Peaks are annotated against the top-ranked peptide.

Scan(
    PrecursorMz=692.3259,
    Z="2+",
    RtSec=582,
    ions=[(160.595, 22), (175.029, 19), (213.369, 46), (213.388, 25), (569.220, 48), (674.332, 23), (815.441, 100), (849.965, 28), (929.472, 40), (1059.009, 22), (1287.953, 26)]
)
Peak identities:
815.441	y(8)
929.472	y(9)
569.220	b(5)
ID: MEGHNPGGSVKDR
Confidence: about even
Measured neutral mass: 1382.637 Da

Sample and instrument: organism=Maribacter sp. MAR_2009_72. The sample: strain: MAR_2009_72 (DSM 29384); material: cells; medium: HaHa_100V with 0.3 g/L casamino acids; treatment: galactose; dose: 2 g/L; time: harvest at OD600 0.25. Protease for the digest: trypsin. Fragmentation by HCD; spectra measured on Q Exactive HF.